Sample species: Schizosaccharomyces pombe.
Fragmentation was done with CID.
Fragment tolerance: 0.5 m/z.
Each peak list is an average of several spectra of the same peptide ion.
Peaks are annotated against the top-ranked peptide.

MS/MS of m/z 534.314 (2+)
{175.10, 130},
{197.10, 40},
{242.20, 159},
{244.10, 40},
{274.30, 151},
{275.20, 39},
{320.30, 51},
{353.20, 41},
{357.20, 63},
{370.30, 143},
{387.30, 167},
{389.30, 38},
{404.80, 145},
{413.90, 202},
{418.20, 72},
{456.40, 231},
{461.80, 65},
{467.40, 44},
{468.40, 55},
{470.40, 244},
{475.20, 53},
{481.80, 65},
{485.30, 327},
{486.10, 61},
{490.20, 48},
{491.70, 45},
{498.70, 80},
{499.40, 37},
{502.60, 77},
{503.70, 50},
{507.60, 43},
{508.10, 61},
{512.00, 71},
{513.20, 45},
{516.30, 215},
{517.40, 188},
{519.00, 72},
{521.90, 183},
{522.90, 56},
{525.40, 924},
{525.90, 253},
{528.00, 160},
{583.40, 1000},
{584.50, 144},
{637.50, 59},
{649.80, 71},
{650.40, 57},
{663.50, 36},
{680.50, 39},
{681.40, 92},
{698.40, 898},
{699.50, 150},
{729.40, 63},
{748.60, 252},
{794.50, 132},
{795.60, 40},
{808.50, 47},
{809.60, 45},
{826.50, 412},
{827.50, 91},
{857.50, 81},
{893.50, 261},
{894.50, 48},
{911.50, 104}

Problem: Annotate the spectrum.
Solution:
175.10  y1
242.20  b3
274.30  y2
353.20  b4-NH3
370.30  b4 or y3-NH3
387.30  y3
404.80  y7-H2O^2+
413.90  y7^2+
468.40  y4-H2O
470.40  y8^2+
485.30  b5
486.10  b5 13C
525.40  precursor-H2O^2+
583.40  y5
584.50  y5 13C
680.50  y6-H2O
681.40  b7
698.40  y6
699.50  y6 13C
794.50  b8
795.60  b8 13C
808.50  y7-H2O
826.50  y7
827.50  y7 13C
893.50  b9
894.50  b9 13C

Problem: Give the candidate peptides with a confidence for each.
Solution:
* AGLQDPVLVR	0.99

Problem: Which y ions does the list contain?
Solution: y1, y2, y3, y5, y6, y7 and y8.

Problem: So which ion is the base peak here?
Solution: The peak at m/z 583.40 is y5: the last 5 residues (PVLVR), charge 1+.

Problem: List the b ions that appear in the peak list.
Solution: b3, b5, b7, b8 and b9.